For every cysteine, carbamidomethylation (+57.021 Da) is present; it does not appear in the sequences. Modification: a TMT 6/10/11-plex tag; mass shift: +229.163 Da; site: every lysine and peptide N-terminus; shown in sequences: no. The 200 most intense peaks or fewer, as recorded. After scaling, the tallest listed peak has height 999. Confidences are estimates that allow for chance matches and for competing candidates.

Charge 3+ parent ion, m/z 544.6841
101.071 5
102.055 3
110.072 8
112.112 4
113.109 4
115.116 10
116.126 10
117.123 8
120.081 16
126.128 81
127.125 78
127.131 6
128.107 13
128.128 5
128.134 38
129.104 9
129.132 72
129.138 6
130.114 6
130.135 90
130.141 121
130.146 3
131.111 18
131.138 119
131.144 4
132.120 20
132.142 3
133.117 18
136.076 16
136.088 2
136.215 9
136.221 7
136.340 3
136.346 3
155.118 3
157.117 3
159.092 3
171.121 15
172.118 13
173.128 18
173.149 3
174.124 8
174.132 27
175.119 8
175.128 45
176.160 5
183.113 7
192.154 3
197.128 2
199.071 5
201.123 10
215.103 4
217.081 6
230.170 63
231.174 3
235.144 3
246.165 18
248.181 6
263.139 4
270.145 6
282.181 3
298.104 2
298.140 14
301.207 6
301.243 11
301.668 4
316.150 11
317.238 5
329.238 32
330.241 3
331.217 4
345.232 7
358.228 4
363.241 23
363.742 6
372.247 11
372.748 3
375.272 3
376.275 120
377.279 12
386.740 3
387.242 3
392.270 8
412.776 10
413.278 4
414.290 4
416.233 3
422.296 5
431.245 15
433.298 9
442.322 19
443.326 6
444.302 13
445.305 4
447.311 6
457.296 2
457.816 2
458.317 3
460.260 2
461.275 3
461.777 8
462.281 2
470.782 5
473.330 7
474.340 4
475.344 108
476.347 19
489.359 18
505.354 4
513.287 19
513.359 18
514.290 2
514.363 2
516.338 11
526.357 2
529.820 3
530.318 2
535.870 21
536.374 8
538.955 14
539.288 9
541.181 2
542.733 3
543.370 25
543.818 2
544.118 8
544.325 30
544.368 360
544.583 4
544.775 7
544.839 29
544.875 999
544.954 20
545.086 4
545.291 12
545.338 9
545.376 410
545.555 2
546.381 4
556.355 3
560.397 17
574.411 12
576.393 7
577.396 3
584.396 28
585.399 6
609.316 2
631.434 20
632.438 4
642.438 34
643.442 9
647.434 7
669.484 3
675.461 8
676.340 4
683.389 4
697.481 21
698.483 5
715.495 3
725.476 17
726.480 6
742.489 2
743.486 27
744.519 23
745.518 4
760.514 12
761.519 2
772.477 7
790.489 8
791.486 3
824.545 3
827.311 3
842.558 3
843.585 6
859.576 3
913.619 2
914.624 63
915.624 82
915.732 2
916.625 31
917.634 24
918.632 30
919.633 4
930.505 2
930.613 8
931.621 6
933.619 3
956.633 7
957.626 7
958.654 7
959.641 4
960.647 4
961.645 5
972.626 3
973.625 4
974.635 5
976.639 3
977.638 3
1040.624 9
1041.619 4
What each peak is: 376.275 y1, 475.344 y2, 574.411 y3, 675.461 y4, 790.489 y5, 331.217 b1, 444.302 b2, 642.438 b4, 743.486 b5, 842.558 b6, 458.317 y2-NH3, 772.477 y5-H2O, 386.740 y5-H2O++, 725.476 b5-H2O, 824.545 b6-H2O, 1040.624 b8-H2O, 715.495 a5, 298.140 internal TVD-H2O, 316.150 internal TVD, 413.278 internal IVVT, 230.170 cleaved tag, 126.128 tag reporter, 127.125 tag reporter, 127.131 tag reporter, 128.128 tag reporter, 128.134 tag reporter, 129.132 tag reporter, 129.138 tag reporter, 130.135 tag reporter, 130.141 tag reporter, 130.146 tag reporter, 131.138 tag reporter, 131.144 tag reporter, 132.142 tag reporter M+1, 231.174 cleaved tag M+1, 377.279 y1 M+1, 445.305 b2 M+1, 476.347 y2 M+1, 643.442 b4 M+1, 726.480 b5-H2O M+1, 791.486 y5 M+1, 1041.619 b8-H2O M+1
Interpretation: TIVVTVDTVVK
Estimated probability: 99%
Formula: C69[13C]8H136N14[15N]2O21 | Calculated monoisotopic mass: 1631.0275 Da | Explained intensity: 27% | Residues the ladder does not order: none

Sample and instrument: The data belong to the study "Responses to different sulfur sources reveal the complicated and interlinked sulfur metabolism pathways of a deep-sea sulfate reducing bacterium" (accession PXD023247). The biological material was derived from Oceanidesulfovibrio marinus. Sample conditions: run type: fraction series; strain: CS1; material: cells. The enzyme used for digestion was trypsin. The mass spectrometer used was Q Exactive Plus, with HCD as the fragmentation method.